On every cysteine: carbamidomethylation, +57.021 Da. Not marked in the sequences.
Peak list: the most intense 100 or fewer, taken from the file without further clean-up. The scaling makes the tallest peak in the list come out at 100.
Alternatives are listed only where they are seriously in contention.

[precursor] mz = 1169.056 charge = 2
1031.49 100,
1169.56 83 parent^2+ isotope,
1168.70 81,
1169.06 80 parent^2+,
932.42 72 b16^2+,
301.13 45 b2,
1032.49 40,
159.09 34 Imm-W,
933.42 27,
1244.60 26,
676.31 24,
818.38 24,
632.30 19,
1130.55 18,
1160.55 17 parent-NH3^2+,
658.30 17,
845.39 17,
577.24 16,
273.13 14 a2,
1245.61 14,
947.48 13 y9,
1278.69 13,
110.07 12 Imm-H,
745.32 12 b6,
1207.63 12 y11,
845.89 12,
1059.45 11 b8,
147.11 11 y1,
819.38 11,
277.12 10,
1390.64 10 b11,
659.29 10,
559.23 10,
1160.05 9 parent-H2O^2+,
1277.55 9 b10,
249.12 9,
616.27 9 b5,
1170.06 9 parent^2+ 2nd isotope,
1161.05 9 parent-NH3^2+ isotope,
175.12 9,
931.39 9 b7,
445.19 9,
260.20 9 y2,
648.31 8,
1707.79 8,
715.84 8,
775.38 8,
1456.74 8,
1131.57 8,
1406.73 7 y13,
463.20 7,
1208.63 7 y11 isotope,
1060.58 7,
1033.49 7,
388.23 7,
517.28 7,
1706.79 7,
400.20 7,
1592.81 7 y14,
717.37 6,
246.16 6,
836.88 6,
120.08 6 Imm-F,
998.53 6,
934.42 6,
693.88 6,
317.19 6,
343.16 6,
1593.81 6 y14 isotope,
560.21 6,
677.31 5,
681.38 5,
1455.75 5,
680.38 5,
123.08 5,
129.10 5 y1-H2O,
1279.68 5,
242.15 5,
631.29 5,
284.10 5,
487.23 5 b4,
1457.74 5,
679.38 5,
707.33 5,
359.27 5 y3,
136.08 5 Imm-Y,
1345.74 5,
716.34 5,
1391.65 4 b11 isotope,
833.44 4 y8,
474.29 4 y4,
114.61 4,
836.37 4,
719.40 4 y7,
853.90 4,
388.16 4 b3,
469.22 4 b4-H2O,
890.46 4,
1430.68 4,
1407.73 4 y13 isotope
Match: HYSVEEWQAFINNSSADVLK
Certainty: 0.99
Modifications: none
Elemental formula: C105H153N27O34
Theoretical neutral mass: 2336.1073 Da
Share of listed intensity explained: 43%
Bonds covered: 16 of 19
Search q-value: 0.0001
Order not fixed by the main ion series: H1-Y2, S14-A16

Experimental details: Proteolysis: trypsin. Fragmentation: HCD; instrument: Orbitrap Exploris 480.